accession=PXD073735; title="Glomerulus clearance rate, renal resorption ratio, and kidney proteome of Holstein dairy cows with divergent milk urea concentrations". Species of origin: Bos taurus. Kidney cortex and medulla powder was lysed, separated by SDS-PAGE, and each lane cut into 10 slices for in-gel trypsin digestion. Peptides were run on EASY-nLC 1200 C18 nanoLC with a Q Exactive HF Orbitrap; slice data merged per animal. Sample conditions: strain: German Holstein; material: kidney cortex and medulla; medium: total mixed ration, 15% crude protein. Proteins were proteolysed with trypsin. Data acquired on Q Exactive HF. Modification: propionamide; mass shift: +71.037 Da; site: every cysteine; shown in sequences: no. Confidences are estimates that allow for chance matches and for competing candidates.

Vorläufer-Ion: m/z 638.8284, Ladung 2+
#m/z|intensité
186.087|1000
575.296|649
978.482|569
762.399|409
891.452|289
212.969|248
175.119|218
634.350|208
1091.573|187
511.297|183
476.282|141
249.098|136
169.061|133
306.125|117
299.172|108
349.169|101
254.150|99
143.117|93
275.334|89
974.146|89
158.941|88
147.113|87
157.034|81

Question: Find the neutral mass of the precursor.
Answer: Take the m/z, subtract 1.00728, multiply what remains by 2, and you get 1275.642 Da.

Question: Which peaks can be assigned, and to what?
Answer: 175.119 [y1], 476.282 [y4], 634.350 [y6], 762.399 [y7], 891.452 [y8], 978.482 [y9], 1091.573 [y10], 186.087 [b2], 299.172 [b3], 169.061 [b2-17]

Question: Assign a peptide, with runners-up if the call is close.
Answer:
- ANISEQSATTVR [99%]

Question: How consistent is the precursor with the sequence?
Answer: Error in ppm: +0.3 (calculated m/z 638.8282).

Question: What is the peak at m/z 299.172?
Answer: m/z 299.172 represents b3, namely the first 3 residues (ANI), charge 1+.

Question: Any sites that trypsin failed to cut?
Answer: No site was missed.